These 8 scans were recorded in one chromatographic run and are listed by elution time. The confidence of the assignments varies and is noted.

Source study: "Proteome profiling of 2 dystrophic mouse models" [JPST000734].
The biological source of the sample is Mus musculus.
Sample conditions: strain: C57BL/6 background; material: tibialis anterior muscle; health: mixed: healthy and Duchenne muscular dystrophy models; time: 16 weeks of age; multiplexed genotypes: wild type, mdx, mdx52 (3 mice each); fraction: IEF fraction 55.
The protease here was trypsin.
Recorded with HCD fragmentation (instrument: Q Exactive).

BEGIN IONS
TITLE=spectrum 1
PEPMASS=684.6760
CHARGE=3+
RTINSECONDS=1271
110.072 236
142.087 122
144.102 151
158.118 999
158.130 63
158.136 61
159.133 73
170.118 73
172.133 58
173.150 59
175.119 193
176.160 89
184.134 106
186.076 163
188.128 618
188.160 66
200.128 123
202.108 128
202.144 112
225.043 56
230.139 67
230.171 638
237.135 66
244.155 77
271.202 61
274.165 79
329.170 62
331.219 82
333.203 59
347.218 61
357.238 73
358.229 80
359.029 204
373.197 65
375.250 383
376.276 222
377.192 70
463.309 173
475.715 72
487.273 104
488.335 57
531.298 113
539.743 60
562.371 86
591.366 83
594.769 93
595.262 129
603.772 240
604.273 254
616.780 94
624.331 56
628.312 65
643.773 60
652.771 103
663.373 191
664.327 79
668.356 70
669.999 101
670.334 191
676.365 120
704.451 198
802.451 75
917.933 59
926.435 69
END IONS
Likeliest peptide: [TMT6plex]-TAEHEAAQQDLQSK[TMT6plex] + a calcium ion in place of two protons (+37.947 Da) (site open) (uncertain)
Measured neutral mass: 2051.006 Da
Ions assigned: 110.07: imm. H, 230.17: cleaved tag, 331.22: b(1), 376.28: y(1), 463.31: y(2), 531.30: b(3), 591.37: y(3), 628.31: y(9)(2+), 668.36: b(4), 704.45: y(4)

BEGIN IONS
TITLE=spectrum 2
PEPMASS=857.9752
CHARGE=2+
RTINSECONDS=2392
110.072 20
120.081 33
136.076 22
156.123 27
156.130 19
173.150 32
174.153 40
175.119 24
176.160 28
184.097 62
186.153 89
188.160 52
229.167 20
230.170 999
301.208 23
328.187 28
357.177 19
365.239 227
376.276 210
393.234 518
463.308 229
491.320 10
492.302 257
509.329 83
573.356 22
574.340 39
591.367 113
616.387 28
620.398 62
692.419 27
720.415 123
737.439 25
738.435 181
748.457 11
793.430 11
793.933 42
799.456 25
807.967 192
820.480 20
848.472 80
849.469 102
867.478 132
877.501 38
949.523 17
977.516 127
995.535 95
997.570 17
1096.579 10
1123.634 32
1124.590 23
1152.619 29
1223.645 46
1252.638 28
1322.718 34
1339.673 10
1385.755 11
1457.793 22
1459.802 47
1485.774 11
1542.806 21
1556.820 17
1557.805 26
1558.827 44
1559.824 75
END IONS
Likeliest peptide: [TMT6plex]-YVK[Succinyl]QEFQSK[TMT6plex] (probable)
Chemical formula: C73[13C]8H125N15[15N]2O23
Theoretical neutral mass: 1713.9343 Da
Measured neutral mass: 1713.936 Da
Order taken from the database: none
Ions assigned: 120.08: imm. F, 136.08: imm. Y, 230.17: cleaved tag, 328.19: VK[Succinyl] internal, 357.18: K[Succinyl]Q internal, 365.24: a(1), 376.28: y(1), 393.23: b(1), 463.31: y(2), 492.30: b(2), 573.36: y(3)-H2O, 574.34: y(3)-NH3, 591.37: y(3), 692.42: a(3), 720.42: b(3), 738.44: y(4), 820.48: a(4), 848.47: b(4), 849.47: parent-NH3(2+), 867.48: y(5), 949.52: a(5), 977.52: b(5), 995.54: y(6), 1124.59: b(6), 1223.65: y(7), 1252.64: b(7), 1322.72: y(8), 1339.67: b(8)

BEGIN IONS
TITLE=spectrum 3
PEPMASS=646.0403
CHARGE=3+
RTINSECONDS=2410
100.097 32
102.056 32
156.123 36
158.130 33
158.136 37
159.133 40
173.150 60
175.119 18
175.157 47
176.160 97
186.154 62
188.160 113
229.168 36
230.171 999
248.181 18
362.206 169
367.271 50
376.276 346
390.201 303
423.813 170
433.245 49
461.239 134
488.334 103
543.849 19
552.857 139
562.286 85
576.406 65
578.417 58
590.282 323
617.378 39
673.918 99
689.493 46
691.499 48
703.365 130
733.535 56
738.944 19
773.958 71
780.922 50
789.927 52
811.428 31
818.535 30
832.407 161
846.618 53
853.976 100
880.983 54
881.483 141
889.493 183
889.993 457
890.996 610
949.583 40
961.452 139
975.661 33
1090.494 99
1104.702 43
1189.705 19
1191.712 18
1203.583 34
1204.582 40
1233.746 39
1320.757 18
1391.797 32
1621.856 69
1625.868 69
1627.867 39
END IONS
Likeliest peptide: [TMT6plex]-DTHQVEELK[TMT6plex]K[TMT6plex] plus a sodium ion in place of a proton (+21.982 Da), site not determined (probable)
Measured neutral mass: 1935.099 Da
Ions assigned: 102.06: imm. E, 230.17: cleaved tag, 367.27: y(2)(2+), 376.28: y(1), 423.81: y(3)(2+), 488.33: y(4)(2+), 543.85: y(5)-H2O(2+), 552.86: y(5)(2+), 733.54: y(2), 780.92: b(9)(2+), 832.41: b(5), 846.62: y(3), 961.45: b(6), 975.66: y(4), 1090.49: b(7), 1104.70: y(5), 1203.58: b(8), 1204.58: b(8) isotope

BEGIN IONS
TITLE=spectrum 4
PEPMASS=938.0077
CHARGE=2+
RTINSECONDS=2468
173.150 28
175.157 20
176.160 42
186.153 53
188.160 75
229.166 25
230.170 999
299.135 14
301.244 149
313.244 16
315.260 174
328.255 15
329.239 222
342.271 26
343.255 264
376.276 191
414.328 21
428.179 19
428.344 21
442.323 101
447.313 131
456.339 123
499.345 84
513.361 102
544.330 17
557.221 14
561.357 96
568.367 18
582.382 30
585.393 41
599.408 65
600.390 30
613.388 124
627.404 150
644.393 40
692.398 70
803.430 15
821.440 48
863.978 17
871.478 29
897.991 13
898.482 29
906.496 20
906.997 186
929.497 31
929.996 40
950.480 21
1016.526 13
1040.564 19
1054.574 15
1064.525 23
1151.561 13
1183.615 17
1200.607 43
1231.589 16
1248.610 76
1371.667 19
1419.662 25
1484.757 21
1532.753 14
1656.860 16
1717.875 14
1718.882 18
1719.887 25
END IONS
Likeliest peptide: no reliable match
Measured neutral mass: 1874.001 Da

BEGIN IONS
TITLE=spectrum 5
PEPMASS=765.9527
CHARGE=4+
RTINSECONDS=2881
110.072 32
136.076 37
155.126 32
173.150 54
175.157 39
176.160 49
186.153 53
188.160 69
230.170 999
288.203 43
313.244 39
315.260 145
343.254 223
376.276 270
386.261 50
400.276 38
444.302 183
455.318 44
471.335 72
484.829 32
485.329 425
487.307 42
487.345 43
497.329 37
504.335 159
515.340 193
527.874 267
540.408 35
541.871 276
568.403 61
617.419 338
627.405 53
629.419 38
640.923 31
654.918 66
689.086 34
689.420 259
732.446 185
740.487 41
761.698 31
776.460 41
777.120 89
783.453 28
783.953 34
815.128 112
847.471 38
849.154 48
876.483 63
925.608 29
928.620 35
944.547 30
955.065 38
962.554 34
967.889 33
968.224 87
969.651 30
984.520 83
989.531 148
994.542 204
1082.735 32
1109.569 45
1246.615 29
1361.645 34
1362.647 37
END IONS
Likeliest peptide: [TMT6plex]-LTAPK[TMT6plex]IPEGEK[TMT6plex]VDFDDIQK[TMT6plex] isolated at M+1 (secure)
Chemical formula: C128[13C]16H235N27[15N]4O40
Theoretical neutral mass: 3058.7726 Da
Measured neutral mass: 3059.782 Da (M+1 peak)
Order taken from the database: P4-K5, P7-E8, G9-E10, K11-V12
Ions assigned: 230.17: cleaved tag, 315.26: a(1), 343.25: b(1), 376.28: y(1), 444.30: b(2), 455.32: PK[TMT6plex] internal, 485.33: b(5)(2+), 487.31: y(2)-NH3, 487.35: a(3), 497.33: b(3)-H2O, 504.34: y(2), 515.34: b(3), 541.87: b(6)(2+), 568.40: PK[TMT6plex]I internal, 617.42: y(3), 627.41: TAPK[TMT6plex] internal, 654.92: b(8)(2+), 689.42: b(13)(3+), 732.45: y(4), 783.45: y(9)(2+), 783.95: y(9)(2+) isotope, 815.13: b(16)(3+), 847.47: y(5), 849.15: y(16)(3+), 876.48: y(11)(2+), 969.65: b(5), 989.53: y(13)(2+), 994.54: y(6), 1082.74: b(6), 1109.57: y(7)

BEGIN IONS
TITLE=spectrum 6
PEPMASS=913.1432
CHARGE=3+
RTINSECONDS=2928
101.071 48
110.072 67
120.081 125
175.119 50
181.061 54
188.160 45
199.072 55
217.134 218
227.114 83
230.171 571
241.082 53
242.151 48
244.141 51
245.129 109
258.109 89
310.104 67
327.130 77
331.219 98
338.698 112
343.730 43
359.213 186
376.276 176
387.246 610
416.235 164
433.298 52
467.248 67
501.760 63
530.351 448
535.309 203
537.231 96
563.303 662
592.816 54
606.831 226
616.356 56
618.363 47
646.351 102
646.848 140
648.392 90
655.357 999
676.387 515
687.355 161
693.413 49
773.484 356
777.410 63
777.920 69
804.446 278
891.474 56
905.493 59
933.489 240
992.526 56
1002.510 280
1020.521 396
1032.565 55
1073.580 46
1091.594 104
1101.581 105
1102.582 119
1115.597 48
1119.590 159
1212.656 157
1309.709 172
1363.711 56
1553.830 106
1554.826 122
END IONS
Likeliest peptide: [TMT6plex]-EGFLQESVPFPPM[Oxidation]SGDSRPGK[TMT6plex] isolated at M+1 (probable); else [TMT6plex]-EGFLQESVPFP[Oxidation]PMSGDSRPGK[TMT6plex] isolated at M+1 (outside chance); else [TMT6plex]-EGFLQESVPFPP[Oxidation]MSGDSRPGK[TMT6plex] isolated at M+1 (outside chance)
Chemical formula: C116[13C]8H192N28[15N]2O37S
Theoretical neutral mass: 2735.3994 Da
Measured neutral mass: 2736.408 Da (M+1 peak)
Order taken from the database: P9-F10, P11-M13, S14-D16
Ions assigned for the leading candidate: 101.07: imm. Q, 120.08: imm. F, 217.13: PF-CO internal, 230.17: cleaved tag, 242.15: LQ internal, 244.14: SR internal, 245.13: PF internal, 258.11: QE internal, 331.22: a(1), 343.73: y(4)(2+), 359.21: b(1), 376.28: y(1), 387.25: y(5)(2+), 416.24: b(2), 433.30: y(2), 530.35: y(3), 535.31: a(3), 563.30: b(3), 648.39: a(4), 655.36: y(11)-CH4SO(2+), 676.39: b(4), 687.36: y(11)(2+), 773.48: y(5), 804.45: b(5), 891.47: parent-CH4SO(3+), 905.49: a(6), 933.49: b(6), 992.53: a(7), 1002.51: b(7)-H2O, 1020.52: b(7), 1032.57: y(8), 1091.59: a(8), 1101.58: b(8)-H2O, 1102.58: b(8)-H2O isotope, 1115.60: y(9)-CH4SO, 1119.59: b(8), 1212.66: y(10)-CH4SO, 1309.71: y(11)-CH4SO, 1363.71: b(10), 1553.83: y(13)-CH4SO, 1554.83: y(13)-CH4SO isotope

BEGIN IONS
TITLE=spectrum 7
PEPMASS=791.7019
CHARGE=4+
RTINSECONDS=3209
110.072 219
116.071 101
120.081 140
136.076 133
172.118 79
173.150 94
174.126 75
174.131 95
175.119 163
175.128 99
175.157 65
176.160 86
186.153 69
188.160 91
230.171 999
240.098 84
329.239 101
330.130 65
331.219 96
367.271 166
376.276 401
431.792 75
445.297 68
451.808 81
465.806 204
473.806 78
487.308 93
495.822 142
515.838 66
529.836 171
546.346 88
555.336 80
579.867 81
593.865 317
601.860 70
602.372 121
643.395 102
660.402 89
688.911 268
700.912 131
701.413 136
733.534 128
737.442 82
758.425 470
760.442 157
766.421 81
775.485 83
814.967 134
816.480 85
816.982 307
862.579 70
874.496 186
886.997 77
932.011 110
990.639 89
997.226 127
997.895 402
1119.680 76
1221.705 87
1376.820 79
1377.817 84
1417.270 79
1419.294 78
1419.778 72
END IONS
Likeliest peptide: no reliable match
Measured neutral mass: 3162.778 Da

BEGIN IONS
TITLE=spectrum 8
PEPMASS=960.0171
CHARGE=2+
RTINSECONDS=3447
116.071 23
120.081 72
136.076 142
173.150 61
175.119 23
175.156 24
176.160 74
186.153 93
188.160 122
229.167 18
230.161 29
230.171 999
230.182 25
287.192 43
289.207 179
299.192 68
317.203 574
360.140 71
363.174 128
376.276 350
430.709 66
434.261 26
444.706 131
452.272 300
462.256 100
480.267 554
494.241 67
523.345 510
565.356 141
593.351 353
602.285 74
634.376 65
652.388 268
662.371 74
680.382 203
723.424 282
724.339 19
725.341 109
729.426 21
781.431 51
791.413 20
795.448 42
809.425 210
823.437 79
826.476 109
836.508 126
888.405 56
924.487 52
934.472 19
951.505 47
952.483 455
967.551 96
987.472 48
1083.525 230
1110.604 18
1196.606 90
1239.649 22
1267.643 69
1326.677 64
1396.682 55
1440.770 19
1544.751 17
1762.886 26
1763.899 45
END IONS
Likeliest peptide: [TMT6plex]-SYLSEE[Methyl]MIAEFK[TMT6plex] (probable)
Chemical formula: C82[13C]8H141N15[15N]2O26S
Theoretical neutral mass: 1918.0163 Da
Measured neutral mass: 1918.020 Da
Order taken from the database: none
Ions assigned: 120.08: imm. F, 136.08: imm. Y, 230.17: cleaved tag, 289.21: a(1), 317.20: b(1), 360.14: SEE[Methyl] internal, 376.28: y(1), 452.27: a(2), 462.26: b(2)-H2O, 480.27: b(2), 523.35: y(2), 565.36: a(3), 593.35: b(3), 634.38: y(3)-H2O, 652.39: y(3), 662.37: b(4)-H2O, 680.38: b(4), 723.42: y(4), 781.43: a(5), 791.41: b(5)-H2O, 809.43: b(5), 836.51: y(5), 924.49: a(6), 934.47: b(6)-H2O, 951.51: parent-NH3(2+), 952.48: b(6), 967.55: y(6), 1083.53: b(7), 1110.60: y(7), 1196.61: b(8), 1239.65: y(8), 1267.64: b(9), 1326.68: y(9), 1396.68: b(10)